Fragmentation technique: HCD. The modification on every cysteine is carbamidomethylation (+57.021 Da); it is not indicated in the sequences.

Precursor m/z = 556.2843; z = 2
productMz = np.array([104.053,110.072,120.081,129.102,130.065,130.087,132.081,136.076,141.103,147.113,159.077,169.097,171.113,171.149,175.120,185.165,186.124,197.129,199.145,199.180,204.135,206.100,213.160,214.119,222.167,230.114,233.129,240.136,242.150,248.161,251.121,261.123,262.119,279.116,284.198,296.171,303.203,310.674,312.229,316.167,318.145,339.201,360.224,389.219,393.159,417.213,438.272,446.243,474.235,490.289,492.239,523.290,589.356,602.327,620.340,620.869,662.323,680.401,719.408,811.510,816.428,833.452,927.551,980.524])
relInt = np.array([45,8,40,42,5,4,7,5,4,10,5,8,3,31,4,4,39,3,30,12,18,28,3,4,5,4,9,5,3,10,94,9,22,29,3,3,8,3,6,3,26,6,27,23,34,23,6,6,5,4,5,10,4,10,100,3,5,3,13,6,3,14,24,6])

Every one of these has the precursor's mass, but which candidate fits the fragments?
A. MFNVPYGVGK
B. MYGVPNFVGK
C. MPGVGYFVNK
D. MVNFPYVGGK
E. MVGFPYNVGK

A

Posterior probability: 0.99
Peak identities:
620.340	y6
251.121	a2
104.053	imm(M)
129.102	y1-H2O
120.081	imm(F)
186.124	y2-H2O
393.159	b3
279.116	b2
360.224	y4
318.145	internal PYG
417.213	internal VPYG
262.119	internal FN
204.135	y2
833.452	y8
719.408	y7
147.113	y1
523.290	y5
261.123	internal PY
233.129	internal PY-CO
303.203	y3
980.524	y9
136.076	imm(Y)
474.235	internal NVPY
214.119	internal NV
130.087	y1-NH3
816.428	y8-NH3
197.129	internal VP
310.674	y6²⁺